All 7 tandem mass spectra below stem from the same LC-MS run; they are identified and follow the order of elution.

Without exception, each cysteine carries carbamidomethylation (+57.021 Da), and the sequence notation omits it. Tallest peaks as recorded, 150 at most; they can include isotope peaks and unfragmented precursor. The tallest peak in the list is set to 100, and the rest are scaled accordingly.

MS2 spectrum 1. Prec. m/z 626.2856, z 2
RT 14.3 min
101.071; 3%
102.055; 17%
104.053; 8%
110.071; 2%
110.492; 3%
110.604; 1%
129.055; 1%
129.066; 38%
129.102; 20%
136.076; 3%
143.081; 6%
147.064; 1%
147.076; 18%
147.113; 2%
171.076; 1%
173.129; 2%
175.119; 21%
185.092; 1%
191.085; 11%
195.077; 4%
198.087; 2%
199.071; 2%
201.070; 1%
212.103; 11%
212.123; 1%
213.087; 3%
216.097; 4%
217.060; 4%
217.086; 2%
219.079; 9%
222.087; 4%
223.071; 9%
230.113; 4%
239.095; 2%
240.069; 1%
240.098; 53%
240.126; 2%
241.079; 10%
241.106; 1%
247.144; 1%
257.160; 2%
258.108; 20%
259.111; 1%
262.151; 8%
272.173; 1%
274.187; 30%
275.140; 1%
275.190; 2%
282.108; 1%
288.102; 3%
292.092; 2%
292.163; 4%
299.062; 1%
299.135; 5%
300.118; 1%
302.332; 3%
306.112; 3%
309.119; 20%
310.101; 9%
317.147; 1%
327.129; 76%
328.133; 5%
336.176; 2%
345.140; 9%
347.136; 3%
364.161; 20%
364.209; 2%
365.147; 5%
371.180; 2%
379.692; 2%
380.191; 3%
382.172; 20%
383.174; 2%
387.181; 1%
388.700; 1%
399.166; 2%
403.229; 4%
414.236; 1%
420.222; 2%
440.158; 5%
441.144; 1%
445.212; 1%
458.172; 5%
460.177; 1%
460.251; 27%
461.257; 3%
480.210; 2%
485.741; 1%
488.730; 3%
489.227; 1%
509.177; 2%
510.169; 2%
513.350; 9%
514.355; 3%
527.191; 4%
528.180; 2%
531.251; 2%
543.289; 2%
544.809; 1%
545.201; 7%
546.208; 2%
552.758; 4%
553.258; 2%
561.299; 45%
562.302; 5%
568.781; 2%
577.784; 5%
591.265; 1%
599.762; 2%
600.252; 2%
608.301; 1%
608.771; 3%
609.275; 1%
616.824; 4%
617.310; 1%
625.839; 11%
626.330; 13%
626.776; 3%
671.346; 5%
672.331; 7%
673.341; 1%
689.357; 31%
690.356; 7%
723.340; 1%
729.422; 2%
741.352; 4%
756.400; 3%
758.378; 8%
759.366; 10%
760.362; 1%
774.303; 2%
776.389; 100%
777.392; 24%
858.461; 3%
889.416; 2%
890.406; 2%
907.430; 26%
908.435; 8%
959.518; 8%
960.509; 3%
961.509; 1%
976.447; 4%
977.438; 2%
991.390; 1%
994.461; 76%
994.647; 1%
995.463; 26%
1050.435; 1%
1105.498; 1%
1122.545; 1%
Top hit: EQSMSQTGEVR
Confidence: very high
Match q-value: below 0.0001
Measured neutral mass: 1250.557 Da
Fragment assignments: 175.119 [y1], 274.187 [y2], 403.229 [y3], 460.251 [y4], 561.299 [y5], 689.357 [y6], 776.389 [y7], 388.700 [y7²⁺], 907.430 [y8], 994.461 [y9], 258.108 [b2], 345.140 [b3], 257.160 [y2-NH3], 543.289 [y5-H2O], 671.346 [y6-H2O], 672.331 [y6-NH3], 336.176 [y6-H2O²⁺], 758.378 [y7-H2O], 759.366 [y7-NH3], 379.692 [y7-H2O²⁺], 889.416 [y8-H2O], 890.406 [y8-NH3], 445.212 [y8-H2O²⁺], 976.447 [y9-H2O], 977.438 [y9-NH3], 488.730 [y9-H2O²⁺], 1105.498 [y10-NH3], 552.758 [y10-H2O²⁺], 240.098 [b2-H2O], 241.079 [b2-NH3], 327.129 [b3-H2O], 458.172 [b4-H2O], 545.201 [b5-H2O], 774.303 [b7-H2O], 102.055 [a1], 230.113 [a2], 317.147 [a3], 191.085 [internal SM-CO], 198.087 [internal QS-H2O], 201.070 [internal SM-H2O], 216.097 [internal QS], 219.079 [internal SM], 288.102 [internal SMS-H2O], 306.112 [internal SMS], 347.136 [internal QSM], 101.071 [imm(Q)], 104.053 [imm(M)], 259.111 [b2 iso1], 275.190 [y2 iso1], 328.133 [b3-H2O iso1], 461.257 [y4 iso1], 489.227 [y9-H2O²⁺ iso1], 546.208 [b5-H2O iso1], 553.258 [y10-H2O²⁺ iso1], 562.302 [y5 iso1], 690.356 [y6 iso1], 777.392 [y7 iso1], 908.435 [y8 iso1], 995.463 [y9 iso1]

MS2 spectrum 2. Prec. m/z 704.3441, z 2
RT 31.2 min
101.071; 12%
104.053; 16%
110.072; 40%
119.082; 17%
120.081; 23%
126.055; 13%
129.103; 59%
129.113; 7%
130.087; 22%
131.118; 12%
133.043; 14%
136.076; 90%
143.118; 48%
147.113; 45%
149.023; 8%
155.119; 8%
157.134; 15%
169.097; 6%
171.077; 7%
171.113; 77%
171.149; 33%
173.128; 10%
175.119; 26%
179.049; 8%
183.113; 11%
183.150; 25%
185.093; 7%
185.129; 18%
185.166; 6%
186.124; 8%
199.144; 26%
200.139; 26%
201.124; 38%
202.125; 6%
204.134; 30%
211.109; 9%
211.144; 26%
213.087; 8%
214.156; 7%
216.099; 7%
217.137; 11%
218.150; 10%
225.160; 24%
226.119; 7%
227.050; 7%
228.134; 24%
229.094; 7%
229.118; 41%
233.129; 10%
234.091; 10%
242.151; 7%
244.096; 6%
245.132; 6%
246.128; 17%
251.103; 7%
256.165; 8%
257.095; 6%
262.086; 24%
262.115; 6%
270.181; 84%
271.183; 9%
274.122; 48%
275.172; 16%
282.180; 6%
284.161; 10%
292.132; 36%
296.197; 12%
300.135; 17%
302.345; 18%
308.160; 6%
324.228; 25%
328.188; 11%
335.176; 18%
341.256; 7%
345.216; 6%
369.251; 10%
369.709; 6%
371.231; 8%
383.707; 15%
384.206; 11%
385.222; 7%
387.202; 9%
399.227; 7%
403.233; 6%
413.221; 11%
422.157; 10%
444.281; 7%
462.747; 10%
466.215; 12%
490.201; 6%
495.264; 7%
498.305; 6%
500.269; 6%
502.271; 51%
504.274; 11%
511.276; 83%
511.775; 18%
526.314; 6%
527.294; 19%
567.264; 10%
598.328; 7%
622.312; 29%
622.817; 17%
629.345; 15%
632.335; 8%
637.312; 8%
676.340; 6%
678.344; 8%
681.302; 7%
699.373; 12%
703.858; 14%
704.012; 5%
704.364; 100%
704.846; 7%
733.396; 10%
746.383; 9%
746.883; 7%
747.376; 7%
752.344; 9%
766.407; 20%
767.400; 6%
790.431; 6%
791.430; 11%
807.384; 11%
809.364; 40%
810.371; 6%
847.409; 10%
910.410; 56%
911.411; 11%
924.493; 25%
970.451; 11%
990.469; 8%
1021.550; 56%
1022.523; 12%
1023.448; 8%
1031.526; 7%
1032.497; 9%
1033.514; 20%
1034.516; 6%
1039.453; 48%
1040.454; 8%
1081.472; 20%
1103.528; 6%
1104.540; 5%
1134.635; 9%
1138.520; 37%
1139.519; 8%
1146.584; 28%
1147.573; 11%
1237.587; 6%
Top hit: TCLDQGSLDSALK
Confidence: high
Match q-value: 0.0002
Measured neutral mass: 1406.674 Da
Fragment assignments: 147.113 [y1], 733.396 [y7], 790.431 [y8], 1033.514 [y10], 1146.584 [y11], 262.086 [b2], 490.201 [b4], 129.103 [y1-H2O], 130.087 [y1-NH3], 629.345 [y6-NH3], 387.202 [y8-NH3²⁺], 234.091 [a2], 101.071 [imm(Q)], 133.043 [imm(C(cam))], 1034.516 [y10 iso1]
Probable co-eluting peptide: LCLPPQTAPPGTR, 2+, precursor 704.37. Ions: 175.119 [y1], 274.122 [b2], 527.294 [y5], 598.328 [y6], 699.373 [y7], 924.493 [y9]

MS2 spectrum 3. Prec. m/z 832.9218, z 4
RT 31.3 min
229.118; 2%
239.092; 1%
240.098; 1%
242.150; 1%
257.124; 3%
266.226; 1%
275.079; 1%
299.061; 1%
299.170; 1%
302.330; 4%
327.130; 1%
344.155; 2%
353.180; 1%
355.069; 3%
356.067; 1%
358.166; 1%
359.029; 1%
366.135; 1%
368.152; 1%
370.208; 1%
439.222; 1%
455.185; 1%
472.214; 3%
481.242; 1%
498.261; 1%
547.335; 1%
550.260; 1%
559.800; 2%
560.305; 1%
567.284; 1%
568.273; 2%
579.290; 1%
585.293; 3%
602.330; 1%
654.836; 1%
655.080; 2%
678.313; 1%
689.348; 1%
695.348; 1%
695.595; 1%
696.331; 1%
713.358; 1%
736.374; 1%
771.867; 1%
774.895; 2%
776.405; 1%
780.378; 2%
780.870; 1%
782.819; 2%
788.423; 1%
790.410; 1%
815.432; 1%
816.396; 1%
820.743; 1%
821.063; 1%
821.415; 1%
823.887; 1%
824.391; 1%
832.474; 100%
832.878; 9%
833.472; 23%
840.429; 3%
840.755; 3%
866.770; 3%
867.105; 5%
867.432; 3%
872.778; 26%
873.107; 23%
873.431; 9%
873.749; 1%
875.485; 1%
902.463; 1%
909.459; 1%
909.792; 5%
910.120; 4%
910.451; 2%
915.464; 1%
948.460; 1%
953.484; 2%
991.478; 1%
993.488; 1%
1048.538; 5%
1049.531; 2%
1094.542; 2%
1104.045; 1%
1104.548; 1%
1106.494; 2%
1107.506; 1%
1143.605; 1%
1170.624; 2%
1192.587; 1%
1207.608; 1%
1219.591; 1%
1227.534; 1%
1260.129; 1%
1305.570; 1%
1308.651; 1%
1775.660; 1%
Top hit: SQQQLQPPSQPTPAQPPREDYERPTLPSR
Confidence: high
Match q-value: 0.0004
Measured neutral mass: 3327.658 Da
Fragment assignments: 559.800 [y9²⁺], 1104.045 [y19²⁺], 736.374 [y19³⁺], 1260.129 [y22²⁺], 840.429 [y22³⁺], 1308.651 [y23²⁺], 872.778 [y23³⁺], 915.464 [y24³⁺], 344.155 [b3], 472.214 [b4], 585.293 [b5], 713.358 [b6], 1219.591 [b11], 1048.538 [b19²⁺], 327.130 [b3-NH3], 455.185 [b4-NH3], 567.284 [b5-H2O], 568.273 [b5-NH3], 695.348 [b6-H2O], 696.331 [b6-NH3], 242.150 [internal QL], 257.124 [internal QQ], 370.208 [internal QQL], 560.305 [y9²⁺ iso1], 873.107 [y23³⁺ iso1], 1104.548 [y19²⁺ iso1]

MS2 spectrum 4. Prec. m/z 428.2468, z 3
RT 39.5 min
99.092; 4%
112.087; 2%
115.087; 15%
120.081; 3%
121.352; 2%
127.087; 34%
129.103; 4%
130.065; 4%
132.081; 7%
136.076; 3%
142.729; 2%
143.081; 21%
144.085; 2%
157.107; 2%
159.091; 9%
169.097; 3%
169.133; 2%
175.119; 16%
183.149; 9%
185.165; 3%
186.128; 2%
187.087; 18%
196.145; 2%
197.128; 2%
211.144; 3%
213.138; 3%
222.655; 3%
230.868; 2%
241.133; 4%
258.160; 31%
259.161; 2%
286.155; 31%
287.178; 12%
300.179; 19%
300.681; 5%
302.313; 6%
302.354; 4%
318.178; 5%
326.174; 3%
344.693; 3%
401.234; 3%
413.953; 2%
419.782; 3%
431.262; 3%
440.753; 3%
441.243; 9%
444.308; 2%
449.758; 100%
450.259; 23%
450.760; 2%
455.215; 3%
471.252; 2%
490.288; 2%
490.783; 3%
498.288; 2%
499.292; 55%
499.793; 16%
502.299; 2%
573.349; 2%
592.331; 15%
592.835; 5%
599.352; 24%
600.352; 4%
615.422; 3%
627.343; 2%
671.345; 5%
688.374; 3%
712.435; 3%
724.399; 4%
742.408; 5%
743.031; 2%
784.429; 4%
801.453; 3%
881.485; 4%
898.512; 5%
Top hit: VWVPLDEIRR
Confidence: very high
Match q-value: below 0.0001
Measured neutral mass: 1281.719 Da
Fragment assignments: 175.119 [y1], 444.308 [y3], 222.655 [y3²⁺], 573.349 [y4], 287.178 [y4²⁺], 688.374 [y5], 344.693 [y5²⁺], 801.453 [y6], 401.234 [y6²⁺], 898.512 [y7], 449.758 [y7²⁺], 499.292 [y8²⁺], 592.331 [y9²⁺], 286.155 [b2], 157.107 [y1-H2O], 671.345 [y5-NH3], 784.429 [y6-NH3], 881.485 [y7-NH3], 440.753 [y7-H2O²⁺], 441.243 [y7-NH3²⁺], 490.288 [y8-H2O²⁺], 490.783 [y8-NH3²⁺], 258.160 [a2], 169.133 [internal VP-CO], 183.149 [internal PL-CO], 197.128 [internal VP], 211.144 [internal PL], 455.215 [internal PLDE], 724.399 [internal PLDEIR], 112.087 [imm(R-NH3)], 159.091 [imm(W)], 259.161 [a2 iso1], 450.259 [y7²⁺ iso1], 450.760 [y7²⁺ iso2], 499.793 [y8²⁺ iso1], 592.835 [y9²⁺ iso1]

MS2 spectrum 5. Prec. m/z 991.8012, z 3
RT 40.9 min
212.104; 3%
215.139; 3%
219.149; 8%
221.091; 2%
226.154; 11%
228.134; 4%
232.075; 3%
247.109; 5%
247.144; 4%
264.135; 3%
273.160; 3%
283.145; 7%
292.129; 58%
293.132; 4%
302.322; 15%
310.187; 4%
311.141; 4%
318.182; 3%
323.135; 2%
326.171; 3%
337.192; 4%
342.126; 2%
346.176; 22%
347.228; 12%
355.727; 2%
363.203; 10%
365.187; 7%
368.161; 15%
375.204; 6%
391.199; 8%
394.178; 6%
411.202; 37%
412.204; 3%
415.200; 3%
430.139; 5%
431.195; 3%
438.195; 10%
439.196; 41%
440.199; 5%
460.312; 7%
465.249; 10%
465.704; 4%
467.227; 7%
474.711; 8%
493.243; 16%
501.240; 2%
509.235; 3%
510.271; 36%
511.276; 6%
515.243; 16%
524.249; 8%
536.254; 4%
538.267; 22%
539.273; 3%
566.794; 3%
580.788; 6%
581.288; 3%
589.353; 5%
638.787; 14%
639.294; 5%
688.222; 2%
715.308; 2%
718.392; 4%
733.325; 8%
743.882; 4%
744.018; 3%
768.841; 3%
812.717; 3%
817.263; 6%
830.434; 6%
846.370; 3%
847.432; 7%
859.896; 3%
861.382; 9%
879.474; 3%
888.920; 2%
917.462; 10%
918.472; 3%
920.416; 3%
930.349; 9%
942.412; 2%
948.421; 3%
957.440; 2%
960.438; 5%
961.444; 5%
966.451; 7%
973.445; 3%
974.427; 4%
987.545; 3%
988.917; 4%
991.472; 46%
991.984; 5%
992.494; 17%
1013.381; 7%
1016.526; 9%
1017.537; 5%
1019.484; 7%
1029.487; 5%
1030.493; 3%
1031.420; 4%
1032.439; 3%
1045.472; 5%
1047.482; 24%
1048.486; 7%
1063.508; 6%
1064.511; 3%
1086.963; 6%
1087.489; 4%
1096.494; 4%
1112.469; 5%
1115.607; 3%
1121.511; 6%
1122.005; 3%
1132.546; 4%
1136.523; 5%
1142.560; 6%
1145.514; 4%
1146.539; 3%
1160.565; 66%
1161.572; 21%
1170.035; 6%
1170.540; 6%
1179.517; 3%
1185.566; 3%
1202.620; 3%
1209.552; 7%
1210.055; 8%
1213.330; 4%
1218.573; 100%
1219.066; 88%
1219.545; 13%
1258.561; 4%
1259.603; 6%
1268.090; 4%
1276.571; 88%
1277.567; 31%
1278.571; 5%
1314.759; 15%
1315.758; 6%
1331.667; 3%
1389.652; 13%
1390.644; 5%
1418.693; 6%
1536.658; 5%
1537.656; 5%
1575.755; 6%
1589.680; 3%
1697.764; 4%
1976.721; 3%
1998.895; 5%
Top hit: AGYFVPPGADASHQSVIPCGDEEEITVK
Confidence: very high
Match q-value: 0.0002
Measured neutral mass: 2972.382 Da
Fragment assignments: 347.228 [y3], 460.312 [y4], 589.353 [y5], 718.392 [y6], 847.432 [y7], 1019.484 [y9], 1179.517 [y10], 1276.571 [y11], 638.787 [y11²⁺], 1389.652 [y12], 1575.755 [y14], 1121.511 [y21²⁺], 1170.035 [y22²⁺], 1218.573 [y23²⁺], 1268.090 [y24²⁺], 292.129 [b3], 439.196 [b4], 538.267 [b5], 501.240 [y9-H2O²⁺], 1258.561 [y11-H2O], 1209.552 [y23-H2O²⁺], 1259.603 [y24-NH3²⁺], 957.440 [b10-H2O], 888.920 [b18-H2O²⁺], 264.135 [a3], 411.202 [a4], 510.271 [a5], 368.161 [internal GYF], 430.139 [internal PCGD], 438.195 [internal PPGAD], 467.227 [internal GYFV], 509.235 [internal PPGADA], 688.222 [internal PCGDEE], 293.132 [b3 iso1], 412.204 [a4 iso1], 440.199 [b4 iso1], 511.276 [a5 iso1], 539.273 [b5 iso1], 639.294 [y11²⁺ iso1], 1122.005 [y21²⁺ iso1], 1170.540 [y22²⁺ iso1], 1210.055 [y23-H2O²⁺ iso1], 1219.066 [y23²⁺ iso1], 1277.567 [y11 iso1], 1278.571 [y11 iso2], 1390.644 [y12 iso1]

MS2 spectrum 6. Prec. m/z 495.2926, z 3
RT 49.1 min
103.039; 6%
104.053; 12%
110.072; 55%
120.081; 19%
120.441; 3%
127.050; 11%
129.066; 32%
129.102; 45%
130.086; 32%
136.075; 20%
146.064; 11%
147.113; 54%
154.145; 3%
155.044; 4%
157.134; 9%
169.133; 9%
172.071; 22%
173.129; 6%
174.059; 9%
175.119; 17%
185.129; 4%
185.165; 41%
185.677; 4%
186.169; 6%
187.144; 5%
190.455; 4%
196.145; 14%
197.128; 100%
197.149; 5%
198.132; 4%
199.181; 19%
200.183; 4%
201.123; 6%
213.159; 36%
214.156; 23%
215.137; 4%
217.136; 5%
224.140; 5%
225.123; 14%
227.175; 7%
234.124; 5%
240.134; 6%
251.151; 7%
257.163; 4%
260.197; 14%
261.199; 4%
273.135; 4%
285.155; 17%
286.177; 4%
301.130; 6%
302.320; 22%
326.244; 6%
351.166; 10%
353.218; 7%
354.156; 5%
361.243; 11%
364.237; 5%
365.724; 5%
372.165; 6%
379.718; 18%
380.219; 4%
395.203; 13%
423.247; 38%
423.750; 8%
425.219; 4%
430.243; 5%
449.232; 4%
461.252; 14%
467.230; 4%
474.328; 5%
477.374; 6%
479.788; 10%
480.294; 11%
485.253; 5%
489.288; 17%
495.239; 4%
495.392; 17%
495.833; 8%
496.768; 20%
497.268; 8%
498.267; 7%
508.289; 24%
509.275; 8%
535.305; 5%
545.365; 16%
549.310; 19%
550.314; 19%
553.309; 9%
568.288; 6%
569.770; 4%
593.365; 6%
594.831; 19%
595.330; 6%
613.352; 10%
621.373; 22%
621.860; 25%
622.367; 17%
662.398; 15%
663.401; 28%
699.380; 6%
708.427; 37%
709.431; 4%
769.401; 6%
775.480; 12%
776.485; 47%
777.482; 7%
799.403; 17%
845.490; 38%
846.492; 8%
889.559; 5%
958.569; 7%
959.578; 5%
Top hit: QIGNLLHYALTLK
Confidence: very high
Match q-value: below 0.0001
Measured neutral mass: 1482.856 Da
Fragment assignments: 147.113 [y1], 260.197 [y2], 361.243 [y3], 474.328 [y4], 545.365 [y5], 708.427 [y6], 845.490 [y7], 423.247 [y7²⁺], 958.569 [y8], 479.788 [y8²⁺], 621.860 [y11²⁺], 129.102 [y1-H2O], 130.086 [y1-NH3], 613.352 [y11-NH3²⁺], 224.140 [b2-H2O], 225.123 [b2-NH3], 395.203 [b4-H2O], 508.289 [b5-H2O], 509.275 [b5-NH3], 621.373 [b6-H2O], 379.718 [b7-H2O²⁺], 461.252 [b8-H2O²⁺], 553.309 [b10-H2O²⁺], 214.156 [a2], 489.288 [parent-H2O³⁺], 285.155 [internal IGN], 286.177 [internal ALT], 372.165 [internal HYA], 485.253 [internal LHYA], 110.072 [imm(H)], 136.075 [imm(Y)], 261.199 [y2 iso1], 380.219 [b7-H2O²⁺ iso1], 423.750 [y7²⁺ iso1], 480.294 [y8²⁺ iso1], 622.367 [y11²⁺ iso1], 709.431 [y6 iso1], 846.492 [y7 iso1], 959.578 [y8 iso1]
Probable co-eluting peptide: VLIIFLNR, 2+, precursor 494.32. Ions: 175.119 [y1], 213.159 [b2], 326.244 [b3], 549.310 [y4], 662.398 [y5], 775.480 [y6]

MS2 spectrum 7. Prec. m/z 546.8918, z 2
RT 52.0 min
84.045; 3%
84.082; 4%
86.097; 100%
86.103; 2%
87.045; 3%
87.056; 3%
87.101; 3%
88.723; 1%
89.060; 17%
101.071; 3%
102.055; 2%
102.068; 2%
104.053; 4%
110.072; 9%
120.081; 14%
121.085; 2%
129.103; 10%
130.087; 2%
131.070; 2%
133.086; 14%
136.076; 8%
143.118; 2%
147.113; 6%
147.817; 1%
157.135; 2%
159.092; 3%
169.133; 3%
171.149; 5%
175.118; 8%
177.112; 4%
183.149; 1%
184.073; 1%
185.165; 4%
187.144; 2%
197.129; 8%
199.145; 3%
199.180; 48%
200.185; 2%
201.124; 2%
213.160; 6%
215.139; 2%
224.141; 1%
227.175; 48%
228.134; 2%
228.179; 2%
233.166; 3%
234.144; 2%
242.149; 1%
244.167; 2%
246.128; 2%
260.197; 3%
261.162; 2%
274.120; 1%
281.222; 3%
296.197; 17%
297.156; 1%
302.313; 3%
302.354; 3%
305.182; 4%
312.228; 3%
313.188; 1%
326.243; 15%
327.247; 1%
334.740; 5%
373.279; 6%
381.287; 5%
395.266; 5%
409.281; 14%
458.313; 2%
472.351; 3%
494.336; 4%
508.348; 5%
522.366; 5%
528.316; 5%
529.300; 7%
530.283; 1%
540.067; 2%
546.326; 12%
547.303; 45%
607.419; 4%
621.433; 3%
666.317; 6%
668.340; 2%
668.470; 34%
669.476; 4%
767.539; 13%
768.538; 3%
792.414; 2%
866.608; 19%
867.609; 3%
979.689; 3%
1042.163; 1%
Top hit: ILVVPVVILK
Confidence: very high
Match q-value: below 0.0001
Measured neutral mass: 1091.769 Da
Fragment assignments: 147.113 [y1], 260.197 [y2], 373.279 [y3], 472.351 [y4], 668.470 [y6], 334.740 [y6²⁺], 767.539 [y7], 866.608 [y8], 979.689 [y9], 227.175 [b2], 326.243 [b3], 522.366 [b5], 621.433 [b6], 129.103 [y1-H2O], 130.087 [y1-NH3], 199.180 [a2], 169.133 [internal VP-CO], 171.149 [internal VV-CO], 185.165 [internal LV-CO], 197.129 [internal VP], 199.145 [internal VV], 213.160 [internal LV], 296.197 [internal VVP], 312.228 [internal LVV], 395.266 [internal VVPV], 409.281 [internal LVVP], 84.082 [imm(K-NH3)], 86.097 [imm(L/I)], 200.185 [a2 iso1], 228.179 [b2 iso1], 327.247 [b3 iso1], 669.476 [y6 iso1], 768.538 [y7 iso1], 867.609 [y8 iso1]

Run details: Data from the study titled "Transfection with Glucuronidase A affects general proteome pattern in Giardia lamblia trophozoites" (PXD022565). The sample derives from Giardia duodenalis assemblage B. Enzyme: trypsin. These are HCD spectra acquired on Q Exactive HF.